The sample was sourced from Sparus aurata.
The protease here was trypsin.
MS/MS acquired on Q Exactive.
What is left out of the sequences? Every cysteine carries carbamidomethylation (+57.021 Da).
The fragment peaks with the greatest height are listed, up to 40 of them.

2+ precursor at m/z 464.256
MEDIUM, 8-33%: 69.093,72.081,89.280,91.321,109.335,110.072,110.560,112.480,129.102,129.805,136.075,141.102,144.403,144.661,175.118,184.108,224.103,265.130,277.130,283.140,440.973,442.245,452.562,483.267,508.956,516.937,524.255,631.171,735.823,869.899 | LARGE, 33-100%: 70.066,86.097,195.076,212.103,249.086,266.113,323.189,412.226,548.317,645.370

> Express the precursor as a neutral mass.
926.497 Da, where the mass equals 2 times (m/z − 1.00728).

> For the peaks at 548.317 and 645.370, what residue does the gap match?
Taking the difference yields 97.053, in agreement with proline (P), residue mass 97.053.

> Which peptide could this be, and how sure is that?
NPAPPLYR
Posterior probability: 0.98

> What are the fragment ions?
70.066: immonium P
86.097: immonium L/I
136.075: immonium Y
175.118: y1
184.108: a2
195.076: b2-NH3
212.103: b2
265.130: b3-H2O
266.113: b3-NH3
283.140: b3
323.189: y5 2+
548.317: y4
645.370: y5

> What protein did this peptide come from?
60S ribosomal protein L18a (RPL18A, A0A671WMB1), residues 22 to 29.